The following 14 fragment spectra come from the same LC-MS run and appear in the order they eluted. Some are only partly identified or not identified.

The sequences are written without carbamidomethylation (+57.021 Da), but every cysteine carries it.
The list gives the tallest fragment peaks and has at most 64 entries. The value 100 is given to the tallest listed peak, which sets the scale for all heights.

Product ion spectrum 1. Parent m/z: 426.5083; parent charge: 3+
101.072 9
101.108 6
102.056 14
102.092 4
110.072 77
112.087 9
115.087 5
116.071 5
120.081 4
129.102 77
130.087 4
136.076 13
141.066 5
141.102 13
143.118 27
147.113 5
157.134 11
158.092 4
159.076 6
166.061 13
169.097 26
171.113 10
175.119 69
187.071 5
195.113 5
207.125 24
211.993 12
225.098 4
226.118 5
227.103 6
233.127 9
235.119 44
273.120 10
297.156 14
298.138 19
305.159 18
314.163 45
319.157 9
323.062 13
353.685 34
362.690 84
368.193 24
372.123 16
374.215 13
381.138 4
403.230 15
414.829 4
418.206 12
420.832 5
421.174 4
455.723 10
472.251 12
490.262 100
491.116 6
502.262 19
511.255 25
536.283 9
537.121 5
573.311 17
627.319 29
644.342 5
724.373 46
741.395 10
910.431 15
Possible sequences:
1) TNGDFFQSM(+15.99)NT, probability 60%
2) none of these, probability 40%
What each peak is:
101.07 imm Q
102.06 y1-H2O
120.08 imm F
273.12 b3
381.14 y3
420.83 precursor-NH3+++

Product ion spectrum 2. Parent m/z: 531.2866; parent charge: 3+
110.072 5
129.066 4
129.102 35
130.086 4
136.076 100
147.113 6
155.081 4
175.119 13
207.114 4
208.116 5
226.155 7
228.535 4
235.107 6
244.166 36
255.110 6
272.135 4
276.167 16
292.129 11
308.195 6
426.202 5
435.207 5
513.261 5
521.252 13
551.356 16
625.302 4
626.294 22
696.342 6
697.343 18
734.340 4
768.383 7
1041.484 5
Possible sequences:
1) DRPAGEKDATPPIPK, probability 90%
PTMs: none; Chemical formula: C69H114N20O23; Precursor error: +0.9 ppm; Bond coverage: 6 of 14; From protein: Peptidase, M16 family (CCNA_03699, A0A0H3CC94); Protein positions: 459-473
What each peak is:
129.10 y1-H2O
130.09 y1-NH3
147.11 y1
226.16 y2-H2O
244.17 y2
255.11 b2-NH3
272.14 b2
308.20 int PPI
426.20 b8-H2O++
435.21 b8++
521.25 b10++
551.36 y5
626.29 b6
1041.48 b10

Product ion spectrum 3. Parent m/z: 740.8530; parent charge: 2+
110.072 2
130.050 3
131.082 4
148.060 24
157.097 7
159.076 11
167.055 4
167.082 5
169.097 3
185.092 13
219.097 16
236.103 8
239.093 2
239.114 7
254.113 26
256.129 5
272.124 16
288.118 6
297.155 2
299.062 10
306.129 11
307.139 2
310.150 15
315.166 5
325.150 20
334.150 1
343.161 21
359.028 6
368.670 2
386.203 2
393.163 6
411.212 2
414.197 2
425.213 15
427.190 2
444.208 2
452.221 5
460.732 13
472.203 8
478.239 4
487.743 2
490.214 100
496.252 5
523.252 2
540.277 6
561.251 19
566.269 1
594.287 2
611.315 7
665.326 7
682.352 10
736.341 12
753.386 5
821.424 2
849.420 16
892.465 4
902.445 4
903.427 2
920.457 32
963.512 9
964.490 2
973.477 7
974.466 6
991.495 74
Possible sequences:
1) RAM(+15.99)DYDPAVRDR, probability 45%
2) none of these, probability 55%
What each peak is:
472.20 b4-H2O
487.74 y8-NH3++
490.21 b4
496.25 y8++
973.48 y8-H2O
974.47 y8-NH3
991.50 y8

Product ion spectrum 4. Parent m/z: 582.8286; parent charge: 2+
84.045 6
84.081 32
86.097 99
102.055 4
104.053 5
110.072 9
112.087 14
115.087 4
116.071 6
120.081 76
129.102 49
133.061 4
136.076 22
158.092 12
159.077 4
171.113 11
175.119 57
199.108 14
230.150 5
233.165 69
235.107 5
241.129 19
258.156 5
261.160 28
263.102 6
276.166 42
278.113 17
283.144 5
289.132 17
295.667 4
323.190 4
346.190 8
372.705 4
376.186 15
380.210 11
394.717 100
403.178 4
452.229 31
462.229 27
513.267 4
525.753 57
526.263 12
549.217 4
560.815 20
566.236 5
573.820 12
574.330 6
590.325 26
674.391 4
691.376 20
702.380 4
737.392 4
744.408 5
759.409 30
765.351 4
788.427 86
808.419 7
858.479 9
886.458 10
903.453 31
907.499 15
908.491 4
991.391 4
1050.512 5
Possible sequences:
1) TRVAFVTGGTR, probability 99%
PTMs: none; Chemical formula: C50H85N17O15; Precursor error: +1.3 ppm; Bond coverage: 5 of 10; From protein: Acetoacetyl-CoA reductase (CCNA_00545, A0A0H3C629); Protein positions: 2-12
What each peak is:
112.09 imm R-NH3
120.08 imm F
158.09 y1-NH3
175.12 y1
241.13 b2-NH3
258.16 b2
276.17 y2
295.67 y6++
573.82 precursor-H2O++
590.33 y6
737.39 y7
907.50 y9
Likely also present: LFDPTKGETR, charge 2, m/z 582.31; its peaks: b2 261.16, b3 376.19, y4 462.23, y6 691.38, b6 702.38, b7 759.41, y7 788.43, y8 903.45

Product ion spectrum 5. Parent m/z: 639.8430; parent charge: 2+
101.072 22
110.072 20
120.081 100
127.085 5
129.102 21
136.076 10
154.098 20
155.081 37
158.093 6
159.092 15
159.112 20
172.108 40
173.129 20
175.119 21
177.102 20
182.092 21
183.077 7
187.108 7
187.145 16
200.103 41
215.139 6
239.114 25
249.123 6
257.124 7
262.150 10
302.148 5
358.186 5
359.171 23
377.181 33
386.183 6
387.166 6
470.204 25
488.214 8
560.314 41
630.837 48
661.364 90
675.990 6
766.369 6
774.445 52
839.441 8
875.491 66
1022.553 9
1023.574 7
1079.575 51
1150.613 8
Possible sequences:
1) QAGFTITGQISR, probability 99%
PTMs: none; Chemical formula: C55H91N17O18; Precursor error: -1.1 ppm; Bond coverage: 9 of 11; From protein: YceI-like domain protein (CCNA_02203, A0A0H3C990); Protein positions: 154-165
What each peak is:
101.07 a1
120.08 imm F
158.09 y1-NH3
172.11 a2
175.12 y1
182.09 b2-H2O
183.08 b2-NH3
187.15 int TI-CO
200.10 b2
215.14 int TI
239.11 b3-H2O
249.12 int FT
257.12 b3
262.15 y2
377.18 int AGFT
386.18 b4-H2O
387.17 b4-NH3
488.21 b5-NH3
560.31 y5
630.84 precursor-H2O++
661.36 y6
774.45 y7
875.49 y8
1022.55 y9
1079.58 y10
1150.61 y11

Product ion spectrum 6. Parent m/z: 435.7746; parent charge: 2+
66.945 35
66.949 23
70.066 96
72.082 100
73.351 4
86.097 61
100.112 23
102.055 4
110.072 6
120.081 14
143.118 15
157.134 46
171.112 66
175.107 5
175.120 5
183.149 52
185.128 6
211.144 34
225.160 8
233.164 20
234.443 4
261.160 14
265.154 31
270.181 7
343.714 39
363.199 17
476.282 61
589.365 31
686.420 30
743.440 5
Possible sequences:
1) ALPLITSR, probability 99%
PTMs: none; Chemical formula: C39H71N11O11; Precursor error: +1.4 ppm; Bond coverage: 5 of 7; From protein: Bifunctional uridylyltransferase/uridylyl-removing enzyme (glnD, B8GWX0); Protein positions: 431-438
What each peak is:
70.07 imm P
86.10 imm L/I
157.13 a2
175.12 y1
183.15 int LP-CO
185.13 b2
211.14 int LP
343.71 y6++
363.20 y3
476.28 y4
589.37 y5
686.42 y6

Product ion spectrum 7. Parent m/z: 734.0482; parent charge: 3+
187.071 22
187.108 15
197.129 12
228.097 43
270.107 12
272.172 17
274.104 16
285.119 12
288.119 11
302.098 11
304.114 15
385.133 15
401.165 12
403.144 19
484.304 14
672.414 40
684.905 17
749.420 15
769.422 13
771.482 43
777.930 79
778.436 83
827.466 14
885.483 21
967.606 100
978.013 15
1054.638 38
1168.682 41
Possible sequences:
1) GSTGEDVGESLNSPVVQQLRK, probability 99%
PTMs: none; Chemical formula: C91H154N28O35; Precursor error: +4.4 ppm; Bond coverage: 10 of 20; From protein: non-specific protein-tyrosine kinase (CCNA_00163, A0A0H3C4L4); Protein positions: 290-310
What each peak is:
187.07 int GE
197.13 int PV
228.10 b3-H2O
270.11 int TGE-H2O
274.10 int GES
285.12 b4-H2O
288.12 int TGE
302.10 int GED
401.17 int GEDV
403.14 int TGED
484.30 y8++
672.41 y5
684.91 y12++
749.42 y13++
769.42 y14-NH3++
771.48 y6
777.93 y14++
778.44 y14++ M+1
827.47 y15++
967.61 y8
978.01 y18++
1054.64 y9
1168.68 y10

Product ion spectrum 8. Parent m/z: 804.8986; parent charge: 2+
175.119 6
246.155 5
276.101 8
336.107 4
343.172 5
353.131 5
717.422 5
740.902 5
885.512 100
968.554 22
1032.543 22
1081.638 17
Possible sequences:
1) GMM(+15.99)QLM(+15.99)PATASLVAR, probability 55%
2) GM(+15.99)MQLM(+15.99)PATASLVAR, probability 35%
The peaks do not settle the modification site.
From protein: Soluble lytic murein transglycosylase SdpA (sdpA, A0A0H3C7P1); Protein positions: 554-568
What each peak is for the first candidate:
175.12 y1
246.16 y2
276.10 int M(+15.99)Q
336.11 b3
717.42 y7
885.51 y9
968.55 y10-CH4SO
1032.54 y10
1081.64 y11-CH4SO

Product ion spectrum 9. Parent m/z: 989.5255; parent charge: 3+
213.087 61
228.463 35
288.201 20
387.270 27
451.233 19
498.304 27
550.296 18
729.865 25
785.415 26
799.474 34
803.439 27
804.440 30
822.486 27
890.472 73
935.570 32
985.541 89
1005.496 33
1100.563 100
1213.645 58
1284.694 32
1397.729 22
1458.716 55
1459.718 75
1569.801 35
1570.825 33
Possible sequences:
1) ALAKNPNLIFADEPTSALDGENGQIVIR, probability 90%
PTMs: none; Chemical formula: C130H212N36O43; Precursor error: +1.3 ppm; Bond coverage: 11 of 27; From protein: ABC transporter ATP-binding protein (CCNA_02173, A0A0H3C9Q6); Protein positions: 168-195
What each peak is:
288.20 y2
387.27 y3
498.30 b5
785.42 y15++
799.47 y7
822.49 b8
935.57 b9
985.54 y9
1100.56 y10
1213.65 y11
1284.69 y12
1397.73 b13
1569.80 y15

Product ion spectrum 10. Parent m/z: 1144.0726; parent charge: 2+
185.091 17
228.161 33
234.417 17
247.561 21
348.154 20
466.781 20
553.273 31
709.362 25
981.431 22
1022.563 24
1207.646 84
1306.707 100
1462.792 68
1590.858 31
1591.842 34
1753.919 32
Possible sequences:
1) ADPSYYQGVVANTVLGVGFSSR, probability 90%
PTMs: none; Chemical formula: C102H155N27O33; Precursor error: +1.1 ppm; Bond coverage: 8 of 21; From protein: Peptidase, M16 family (CCNA_03699, A0A0H3CC94); Protein positions: 759-780
What each peak is:
185.09 int PS
348.15 int PSY
553.27 y5
709.36 y7
981.43 b9
1022.56 y10
1207.65 y12
1306.71 y13
1462.79 y15
1590.86 y16
1753.92 y17

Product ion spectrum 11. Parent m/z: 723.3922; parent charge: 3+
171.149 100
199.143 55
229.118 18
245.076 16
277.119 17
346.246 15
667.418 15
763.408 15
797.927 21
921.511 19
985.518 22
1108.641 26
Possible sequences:
1) VVEFVDEEIEALQHAIAKK, probability 90%
PTMs: none; Chemical formula: C98H158N24O31; Precursor error: +1.1 ppm; Bond coverage: 5 of 18; From protein: Ferric uptake regulation protein (fur, A0A0H3C2M1); Protein positions: 98-116
What each peak is:
171.15 a2
199.14 b2
229.12 int VE
245.08 int DE
277.12 int EF
346.25 y3
667.42 y6
797.93 y14++
985.52 y17++
1108.64 y10

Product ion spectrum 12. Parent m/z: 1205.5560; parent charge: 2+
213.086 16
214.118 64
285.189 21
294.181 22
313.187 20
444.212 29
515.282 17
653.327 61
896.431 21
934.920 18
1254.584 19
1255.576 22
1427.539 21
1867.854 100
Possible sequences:
1) GGVVETPGGWTDLMDQNPDFFK, probability 90%
PTMs: none; Chemical formula: C108H156N26O35S; Precursor error: +1.1 ppm; Bond coverage: 5 of 21; From protein: ATP-binding protein Uup (uup, Q45978); Protein positions: 480-501
What each peak is:
213.09 int PD
214.12 b3
294.18 y2
313.19 b4
653.33 y5
1254.58 y10

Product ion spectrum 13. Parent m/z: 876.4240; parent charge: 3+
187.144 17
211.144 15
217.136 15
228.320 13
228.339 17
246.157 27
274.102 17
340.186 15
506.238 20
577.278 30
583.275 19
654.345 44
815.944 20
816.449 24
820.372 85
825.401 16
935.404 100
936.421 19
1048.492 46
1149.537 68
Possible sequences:
1) VASGEPLPLEQDEITLDGWAMEAR, probability 90%
PTMs: none; Chemical formula: C114H179N29O40S; Precursor error: -3.2 ppm; Bond coverage: 8 of 23; From protein: Methylcrotonyl-CoA carboxylase biotin-containing subunit (CCNA_02250, A0A0H3C9X8); Protein positions: 320-343
What each peak is:
211.14 int PL
246.16 y2
274.10 int SGE
340.19 int EPL
506.24 y4
577.28 y5
583.28 int PLEQD
654.35 b7
820.37 y7
935.40 y8
1048.49 y9
1149.54 y10

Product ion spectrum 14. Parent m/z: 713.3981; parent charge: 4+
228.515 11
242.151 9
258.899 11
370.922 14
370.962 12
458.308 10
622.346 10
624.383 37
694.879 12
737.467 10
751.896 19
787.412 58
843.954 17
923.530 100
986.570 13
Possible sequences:
1) RTPGLVLADIQLADGSSGIDAVKDILGR, probability 90%
PTMs: none; Chemical formula: C123H212N36O41; Precursor error: +0.8 ppm; Bond coverage: 8 of 27; From protein: Anti-anti sigma factor/receiver protein PhyR (phyR, A0A0H3CBZ6); Protein positions: 184-211
What each peak is:
242.15 int IQ
458.31 y4
624.38 b6
737.47 b7
751.90 y15++
787.41 y16++
843.95 y17++
923.53 b9
986.57 y9

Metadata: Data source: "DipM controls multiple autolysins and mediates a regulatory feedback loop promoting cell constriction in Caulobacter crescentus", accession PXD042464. Source species: Caulobacter vibrioides. The study maps protein interaction partners of the cell-division regulator DipM and its autolysin targets in Caulobacter crescentus by crosslinking co-immunoprecipitation and mass spectrometry. These runs belong to the SdpA-FLAG bait experiment, in which the FLAG-tagged lytic transglycosylase SdpA is compared with an untagged SdpA control strain. The proteins underwent trypsin digestion. Fragmentation: HCD; instrument: Q Exactive Plus.